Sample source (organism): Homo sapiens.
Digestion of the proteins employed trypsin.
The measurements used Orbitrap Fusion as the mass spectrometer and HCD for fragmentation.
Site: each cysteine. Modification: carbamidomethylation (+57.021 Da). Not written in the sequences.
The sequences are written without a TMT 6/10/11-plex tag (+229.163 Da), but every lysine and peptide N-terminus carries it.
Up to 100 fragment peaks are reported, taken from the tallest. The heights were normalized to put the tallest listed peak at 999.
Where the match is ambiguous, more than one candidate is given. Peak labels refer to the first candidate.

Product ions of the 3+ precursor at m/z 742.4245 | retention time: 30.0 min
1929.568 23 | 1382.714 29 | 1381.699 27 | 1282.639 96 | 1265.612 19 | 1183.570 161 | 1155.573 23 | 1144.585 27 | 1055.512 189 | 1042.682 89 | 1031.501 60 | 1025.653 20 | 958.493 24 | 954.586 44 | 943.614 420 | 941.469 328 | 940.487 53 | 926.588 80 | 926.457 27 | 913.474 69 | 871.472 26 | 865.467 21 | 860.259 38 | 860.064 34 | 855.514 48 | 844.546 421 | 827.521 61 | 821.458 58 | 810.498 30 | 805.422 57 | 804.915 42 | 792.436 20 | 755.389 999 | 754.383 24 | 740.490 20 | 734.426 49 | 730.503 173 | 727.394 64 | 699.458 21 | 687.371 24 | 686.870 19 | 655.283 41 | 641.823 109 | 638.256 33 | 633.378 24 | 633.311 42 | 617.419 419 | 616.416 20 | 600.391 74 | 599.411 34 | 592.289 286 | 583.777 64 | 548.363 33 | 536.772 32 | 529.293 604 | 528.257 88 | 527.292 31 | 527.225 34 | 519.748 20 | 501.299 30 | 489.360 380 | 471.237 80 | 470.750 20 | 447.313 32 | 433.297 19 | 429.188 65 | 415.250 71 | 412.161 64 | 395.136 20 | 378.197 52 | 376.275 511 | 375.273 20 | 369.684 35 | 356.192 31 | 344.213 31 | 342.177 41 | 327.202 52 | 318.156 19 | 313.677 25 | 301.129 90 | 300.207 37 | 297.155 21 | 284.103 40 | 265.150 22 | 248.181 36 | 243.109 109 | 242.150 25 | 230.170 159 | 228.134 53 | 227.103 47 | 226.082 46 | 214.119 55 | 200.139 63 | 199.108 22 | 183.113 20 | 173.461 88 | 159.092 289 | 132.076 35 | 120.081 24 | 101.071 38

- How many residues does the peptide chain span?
  15 residues long.

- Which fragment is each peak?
  imm(Q) = 101.071; imm(W) = 159.092; int. PE-CO = 199.108; int. QV-CO = 200.139; int. VN = 214.119; int. PE = 227.103; int. QV = 228.134; cleaved tag = 230.170; int. LQ = 242.150; int. NQ = 243.109; int. WN = 301.129; int. QVV = 327.202; int. NQV = 342.177; b1 = 344.213; int. NLQ = 356.192; y1 = 376.275; b2 = 415.250; int. WNQ = 429.188; y2 = 489.360; a3 = 501.299; int. NPEW = 527.225; int. WNQV = 528.257; b3 = 529.293; y3-H2O = 599.411; y3-NH3 = 600.391; y3 = 617.419; int. PEWNQ = 655.283; a5 = 727.394; y4 = 730.503; b5 = 755.389; y5-NH3 = 827.521; y5 = 844.546; a6 = 913.474; y6-NH3 = 926.588; b6 = 941.469; y6 = 943.614; y7-NH3 = 1025.653; y7 = 1042.682; b7 = 1055.512; a8 = 1155.573; b8 = 1183.570; b9-NH3 = 1265.612; b9 = 1282.639; b10 = 1381.699

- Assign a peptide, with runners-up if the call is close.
  NANPEWNQVVNLQIK - 0.90